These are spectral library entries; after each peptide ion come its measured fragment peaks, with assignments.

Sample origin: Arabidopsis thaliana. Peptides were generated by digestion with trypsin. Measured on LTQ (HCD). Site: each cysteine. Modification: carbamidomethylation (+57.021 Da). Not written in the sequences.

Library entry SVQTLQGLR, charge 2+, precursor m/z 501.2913
101.071 30 immonium Q
110.071 22
120.081 26
127.087 15
129.102 55
130.086 14
136.075 60
143.118 18
147.113 33
158.092 15 y1-NH3
159.091 23
159.113 92 a2
169.133 14
172.072 9
173.128 55
175.119 76 y1
185.164 18
187.108 25 b2
187.144 23
196.144 32
197.128 30
199.180 10
201.123 24
207.112 16
215.138 28
216.098 12
221.103 53
237.123 38
242.149 13
249.098 100
258.144 11
260.197 12
261.156 11
271.176 18 y2-NH3
287.099 17
299.137 11
345.224 20 y3
361.189 9
395.205 10
399.235 36 y7-H2O^2
402.234 24
435.176 19
460.253 10
473.284 18 y4
474.299 11
483.298 18
496.250 24
562.323 15
567.288 52
573.334 14
586.369 17 y5
587.321 9
603.346 26
673.357 11
687.414 35 y6
690.378 9
736.390 16
753.368 39
761.422 11
776.399 11
789.446 17
798.457 10
815.473 39 y7
831.462 10
Est. probability: 0.99